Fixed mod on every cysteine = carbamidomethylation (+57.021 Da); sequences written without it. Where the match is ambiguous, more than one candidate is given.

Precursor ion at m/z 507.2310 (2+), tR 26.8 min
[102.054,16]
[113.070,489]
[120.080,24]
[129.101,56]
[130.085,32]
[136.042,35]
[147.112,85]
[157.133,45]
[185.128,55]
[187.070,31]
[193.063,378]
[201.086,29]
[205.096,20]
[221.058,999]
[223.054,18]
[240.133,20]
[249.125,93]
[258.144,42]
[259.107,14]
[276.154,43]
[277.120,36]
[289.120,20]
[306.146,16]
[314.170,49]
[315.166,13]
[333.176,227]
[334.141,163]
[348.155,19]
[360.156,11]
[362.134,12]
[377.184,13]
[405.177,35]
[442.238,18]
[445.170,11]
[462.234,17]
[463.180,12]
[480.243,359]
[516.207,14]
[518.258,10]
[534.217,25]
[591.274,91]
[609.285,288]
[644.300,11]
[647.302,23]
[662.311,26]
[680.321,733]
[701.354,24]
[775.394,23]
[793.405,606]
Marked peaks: y1 +K = 147.112; y2 +E = 276.154; y3 +G = 333.176; y4 +F = 480.243; y5 +E = 609.285; y6 +A = 680.321; y7 +L = 793.405; b2 +GM(diox) = 221.058; b3 +L = 334.141; b4 +A = 405.177; b5 +E = 534.217; y1-18 = 129.101; y1-17 = 130.085; y2-18 = 258.144; y3-18 = 315.166; y4-18 = 462.234; y5-18 = 591.274; y6-18 = 662.311; y7-18 = 775.394; b5-18 = 516.207; a2 = 193.063; a3 = 306.146; a4 = 377.184; internal LA-28 = 157.133; internal LA = 185.128; internal GE = 187.070; internal AE = 201.086; internal FG = 205.096; internal M(diox)L-28 = 249.125; internal M(diox)L = 277.120; internal LAE = 314.170; internal M(diox)LA = 348.155; internal EFGE = 463.180; imm E = 102.054; imm F = 120.080
Ranked matches:
1. GM(diox)LAEFGEK	probable
PTMs: dioxidation on M2
Chemical formula: C43H68N10O16S
Theoretical neutral mass: 1012.4535 Da
Explained intensity: 87%
Bonds covered: 7 of 8
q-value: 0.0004
Taxon: Flavobacterium johnsoniae

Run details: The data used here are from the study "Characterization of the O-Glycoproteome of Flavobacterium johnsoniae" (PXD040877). The sample derives from Flavobacterium johnsoniae UW101. Experimental condition: strain: UW101; material: soluble fraction; extract: SDS-PAGE gel bands, trypsin digest. Cleavage enzyme: trypsin. The instrument used was Orbitrap Fusion Lumos.